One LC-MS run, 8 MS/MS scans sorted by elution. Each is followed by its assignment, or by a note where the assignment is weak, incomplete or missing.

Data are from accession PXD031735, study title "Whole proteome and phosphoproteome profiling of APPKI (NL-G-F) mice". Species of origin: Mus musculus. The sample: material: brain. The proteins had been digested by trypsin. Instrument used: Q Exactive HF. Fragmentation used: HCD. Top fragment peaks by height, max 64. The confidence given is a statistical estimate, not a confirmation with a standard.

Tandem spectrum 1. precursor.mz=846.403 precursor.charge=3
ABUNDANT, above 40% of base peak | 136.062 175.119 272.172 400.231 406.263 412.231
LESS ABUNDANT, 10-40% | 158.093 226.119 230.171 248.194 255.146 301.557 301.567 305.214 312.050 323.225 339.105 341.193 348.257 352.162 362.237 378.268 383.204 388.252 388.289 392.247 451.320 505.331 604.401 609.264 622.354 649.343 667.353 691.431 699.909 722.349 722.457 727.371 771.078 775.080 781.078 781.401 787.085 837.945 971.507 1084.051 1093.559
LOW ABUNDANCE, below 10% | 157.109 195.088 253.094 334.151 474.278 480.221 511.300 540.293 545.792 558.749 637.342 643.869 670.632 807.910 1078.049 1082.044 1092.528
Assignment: [+304.2071]-TVVSS[+79.9663]GSAAGEGEVRPST[+79.9663]PQR with an M+1 precursor
P(correct): 0.50
Alternative assignments: [+304.2071]-TVVSSGS[+79.9663]AAGEGEVRPST[+79.9663]PQR with an M+1 precursor, 0.15; [+304.2071]-TVVSS[+79.9663]GSAAGEGEVRPS[+79.9663]TPQR with an M+1 precursor, 0.10; [+304.2071]-TVVSS[+79.9663]GS[+79.9663]AAGEGEVRPSTPQR with an M+1 precursor, 0.05
The site of the modification is ambiguous.
Annotation for the leading candidate:
ion	m/z
y1-H2O	157.109
y1-NH3	158.093
y1	175.119
intact tag	305.214
internal RPS	341.193
a1	378.268
y3-NH3	383.204
y3	400.231
b1	406.263
y7-H3PO4++	412.231
b2	505.331
b3	604.401
y6-H3PO4	667.353
b4	691.431

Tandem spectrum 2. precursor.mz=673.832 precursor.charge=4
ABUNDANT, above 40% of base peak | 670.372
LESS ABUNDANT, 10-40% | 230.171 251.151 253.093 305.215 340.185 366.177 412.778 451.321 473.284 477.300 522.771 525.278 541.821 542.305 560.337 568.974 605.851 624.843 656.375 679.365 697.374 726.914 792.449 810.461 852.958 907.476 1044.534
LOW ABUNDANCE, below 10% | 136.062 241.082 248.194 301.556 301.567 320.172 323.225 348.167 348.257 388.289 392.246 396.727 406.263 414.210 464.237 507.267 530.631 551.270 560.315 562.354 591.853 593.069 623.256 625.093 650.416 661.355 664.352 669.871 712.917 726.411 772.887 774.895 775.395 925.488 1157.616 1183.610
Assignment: no reliable match

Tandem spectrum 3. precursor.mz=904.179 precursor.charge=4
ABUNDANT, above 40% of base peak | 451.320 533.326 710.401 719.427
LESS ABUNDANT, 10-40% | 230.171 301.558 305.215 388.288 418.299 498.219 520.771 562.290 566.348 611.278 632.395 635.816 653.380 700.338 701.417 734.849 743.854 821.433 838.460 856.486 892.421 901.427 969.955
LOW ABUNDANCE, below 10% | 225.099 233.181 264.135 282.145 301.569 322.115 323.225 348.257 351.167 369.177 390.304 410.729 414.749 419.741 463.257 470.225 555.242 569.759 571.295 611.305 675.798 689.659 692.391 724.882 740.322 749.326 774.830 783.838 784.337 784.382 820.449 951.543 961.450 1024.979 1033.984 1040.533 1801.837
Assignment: [+304.2071]-LDVSHS[+79.9663]DTEESVTDHAGPPSSELQGSDK[+304.2071] with an M+1 precursor
P(correct): 0.98
Annotation:
ion	m/z
internal SH	225.099
internal PPS-H2O	264.135
internal PPS	282.145
intact tag	305.215
internal PPSS	369.177
a1	390.304
y5-H2O++	410.729
b1	418.299
y1	451.320
b6-H3PO4++	463.257
internal PPSSE	498.219
b7-H3PO4++	520.771
b2	533.326
y2	566.348
b7++	569.759
b8-H3PO4++	571.295
b8-H2O++	611.278
internal PPSSEL	611.305
b3	632.395
b9-H3PO4++	635.816
y3	653.380
b9-H2O++	675.798
y4-H2O	692.391
b10-H3PO4++	700.338
b4-H2O	701.417
y4	710.401
b4	719.427
y11++	724.882
b10-H2O++	740.322
b11-H3PO4++	743.854
b10++	749.326
b11-H2O++	783.838
b11-H2O++ 13C	784.337
y5-H2O	820.449
y5-NH3	821.433
y5	838.460
b5	856.486
b14-H3PO4++	901.427
y6	951.543
b15-H3PO4++	969.955
b17-H3PO4++	1033.984
b7-H3PO4	1040.533
b14-H3PO4	1801.837

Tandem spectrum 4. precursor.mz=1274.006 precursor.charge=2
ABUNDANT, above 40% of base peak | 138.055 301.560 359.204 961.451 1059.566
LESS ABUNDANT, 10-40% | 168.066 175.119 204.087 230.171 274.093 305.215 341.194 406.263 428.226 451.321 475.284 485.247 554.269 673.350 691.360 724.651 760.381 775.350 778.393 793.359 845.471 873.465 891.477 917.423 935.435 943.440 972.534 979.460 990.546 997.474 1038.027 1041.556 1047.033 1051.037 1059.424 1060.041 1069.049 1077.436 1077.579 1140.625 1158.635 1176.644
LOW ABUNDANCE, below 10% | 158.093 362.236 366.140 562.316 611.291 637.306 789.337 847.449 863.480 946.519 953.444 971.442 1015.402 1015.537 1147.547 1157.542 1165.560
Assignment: [+304.2071]-TS[+79.9663]SESIVSVPAS[+79.9663]S[+79.9663]T[+79.9663]SGSPSR
P(correct): 0.50
Alternative assignments: [+304.2071]-TSS[+79.9663]ESIVSVPAS[+79.9663]S[+79.9663]T[+79.9663]SGSPSR, 0.20; [+304.2071]-TSSESIVS[+79.9663]VPAS[+79.9663]S[+79.9663]TSGS[+79.9663]PSR, 0.05
The site of the modification is ambiguous.
Annotation for the leading candidate:
ion	m/z
y1-NH3	158.093
y1	175.119
intact tag	305.215
y3-H2O	341.194
y3	359.204
b1	406.263
y4-H2O	428.226
b2-H3PO4	475.284
y5-H2O	485.247
b3-H3PO4	562.316
b4-H3PO4	691.360
b5-H3PO4	778.393
b4	789.337
b6-H3PO4	891.477
b6-H2O	971.442
b7-H3PO4	990.546
b8-H3PO4	1077.579
b8-H2O	1157.542
b9-H3PO4	1176.644

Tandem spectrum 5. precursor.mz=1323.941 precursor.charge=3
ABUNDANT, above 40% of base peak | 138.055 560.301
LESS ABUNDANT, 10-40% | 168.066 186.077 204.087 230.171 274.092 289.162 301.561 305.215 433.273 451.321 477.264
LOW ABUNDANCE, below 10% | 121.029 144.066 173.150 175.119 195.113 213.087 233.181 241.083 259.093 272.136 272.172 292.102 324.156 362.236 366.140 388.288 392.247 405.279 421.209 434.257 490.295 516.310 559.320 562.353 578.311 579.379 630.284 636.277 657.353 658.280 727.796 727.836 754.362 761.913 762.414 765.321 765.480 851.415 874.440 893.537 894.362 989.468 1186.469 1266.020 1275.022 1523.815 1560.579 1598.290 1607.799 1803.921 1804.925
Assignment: [+304.2071]-GDT[+79.9663]PPPETITDTNLET[+79.9663]PSDTERQDQSVQK[+304.2071] with an M+2 precursor
P(correct): 0.30
Alternative assignments: [+304.2071]-GDT[+79.9663]PPPETITDTNLETPS[+79.9663]DTERQDQSVQK[+304.2071] with an M+2 precursor, 0.25; [+304.2071]-GDT[+79.9663]PPPET[+79.9663]ITDTNLETPSDTERQDQSVQK[+304.2071] with an M+2 precursor, 0.10; [+304.2071]-GDT[+79.9663]PPPETITDT[+79.9663]NLETPSDTERQDQSVQK[+304.2071] with an M+2 precursor, 0.10
The site of the modification is ambiguous.
Annotation for the leading candidate:
ion	m/z
intact tag	305.215
internal PPE	324.156
b1	362.236
internal PPPE	421.209
y1	451.321
b2	477.264
b3-H3PO4	560.301
y2-NH3	562.353
y2	579.379
a3	630.284
b4-H3PO4	657.353
b3	658.280
y10++	761.913
y10++ 13C	762.414
y4	765.480
y5	893.537
y13-H2O	1803.921
y13-H2O 13C	1804.925

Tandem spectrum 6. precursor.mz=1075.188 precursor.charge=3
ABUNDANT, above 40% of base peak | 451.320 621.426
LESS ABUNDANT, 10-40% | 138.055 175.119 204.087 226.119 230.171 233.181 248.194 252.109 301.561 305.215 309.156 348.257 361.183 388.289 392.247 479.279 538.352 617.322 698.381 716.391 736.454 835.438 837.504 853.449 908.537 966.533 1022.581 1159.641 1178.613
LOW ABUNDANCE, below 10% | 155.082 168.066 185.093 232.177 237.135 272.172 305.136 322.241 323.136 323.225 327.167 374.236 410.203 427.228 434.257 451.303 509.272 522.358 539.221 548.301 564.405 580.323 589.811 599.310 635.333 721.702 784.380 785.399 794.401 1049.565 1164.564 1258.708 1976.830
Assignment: [+304.2071]-SSS[+79.9663]SVHLM[+15.9949]EPQT[+79.9663]TVVHNATDGIK[+304.2071] with an M+1 precursor
P(correct): 0.30
Alternative assignments: [+304.2071]-SSSS[+79.9663]VHLM[+15.9949]EPQT[+79.9663]TVVHNATDGIK[+304.2071] with an M+1 precursor, 0.20; [+304.2071]-SSS[+79.9663]SVHLM[+15.9949]EPQTT[+79.9663]VVHNATDGIK[+304.2071] with an M+1 precursor, 0.20; [+304.2071]-SSSS[+79.9663]VHLM[+15.9949]EPQTT[+79.9663]VVHNATDGIK[+304.2071] with an M+1 precursor, 0.15
The site of the modification is ambiguous.
Annotation for the leading candidate:
ion	m/z
intact tag	305.215
b1	392.247
y1	451.320
b2	479.279
b3-H3PO4	548.301
y2	564.405
y8++	580.323
y3	621.426
b4-H3PO4	635.333
y4	736.454
y5	837.504
y6	908.537
y7	1022.581
y8	1159.641
y9	1258.708

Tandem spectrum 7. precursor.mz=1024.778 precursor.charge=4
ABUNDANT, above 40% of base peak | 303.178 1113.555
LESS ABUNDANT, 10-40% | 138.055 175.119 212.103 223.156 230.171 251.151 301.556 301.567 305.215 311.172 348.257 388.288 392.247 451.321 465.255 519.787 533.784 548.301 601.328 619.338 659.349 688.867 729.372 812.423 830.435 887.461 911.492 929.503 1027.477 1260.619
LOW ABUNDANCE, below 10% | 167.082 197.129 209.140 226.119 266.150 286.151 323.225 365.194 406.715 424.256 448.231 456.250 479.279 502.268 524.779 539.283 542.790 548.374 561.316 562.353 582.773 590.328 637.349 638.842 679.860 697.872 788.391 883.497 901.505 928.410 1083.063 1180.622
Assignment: [+304.2071]-SSS[+79.9663]APNVHINTIEPVNIDEK[+304.2071]FPEVELQDQR with an M+2 precursor
P(correct): 0.95
Annotation:
ion	m/z
y1	175.119
internal PV	197.129
internal PN	212.103
internal HI-CO	223.156
internal HI	251.151
y2-NH3	286.151
y2	303.178
intact tag	305.215
internal PNV	311.172
internal HIN	365.194
b1	392.247
internal PVNI	424.256
internal PNVH	448.231
b2	479.279
b8-H3PO4++	533.784
internal PVNID	539.283
b3-H3PO4	548.301
internal PNVHI	561.316
internal EK[+304.2071]	562.353
b8++	582.773
b9-H3PO4++	590.328
b4-H3PO4	619.338
y5	659.349
b11-H3PO4++	697.872
y6	788.391
y18+++	830.435
y7	887.461
y12++	911.492
b6	928.410
b7-H3PO4	929.503
b7	1027.477
y9	1113.555
y17++	1180.622
y10	1260.619

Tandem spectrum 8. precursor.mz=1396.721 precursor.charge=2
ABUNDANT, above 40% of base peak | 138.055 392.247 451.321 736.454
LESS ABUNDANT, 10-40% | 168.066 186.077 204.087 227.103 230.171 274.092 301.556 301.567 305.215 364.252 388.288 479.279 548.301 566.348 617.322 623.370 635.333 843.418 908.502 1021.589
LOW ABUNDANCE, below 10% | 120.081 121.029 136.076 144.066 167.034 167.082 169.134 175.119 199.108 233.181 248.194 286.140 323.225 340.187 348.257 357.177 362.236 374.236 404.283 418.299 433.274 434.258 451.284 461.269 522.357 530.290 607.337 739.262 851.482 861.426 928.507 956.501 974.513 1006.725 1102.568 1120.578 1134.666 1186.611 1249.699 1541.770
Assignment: [+304.2071]-SSSS[+79.9663]PELQTLQDILGDLGDK[+304.2071] with an M+1 precursor
P(correct): 0.65
Alternative assignments: [+304.2071]-SSS[+79.9663]SPELQTLQDILGDLGDK[+304.2071] with an M+1 precursor, 0.30
The site of the modification is ambiguous.
Annotation for the leading candidate:
ion	m/z
internal PE-CO	199.108
internal PE	227.103
internal LGD	286.140
intact tag	305.215
internal PEL	340.187
internal LQD	357.177
a1	364.252
b1	392.247
a2	451.284
y1	451.321
b2-H2O	461.269
b2	479.279
b3-H2O	548.301
y2	566.348
y3	623.370
b4-H3PO4	635.333
y4	736.454
y5	851.482
b6-H3PO4	861.426
y6	908.502
b7-H3PO4	974.513
y7	1021.589
b8-H3PO4	1102.568
y8	1134.666
y9	1249.699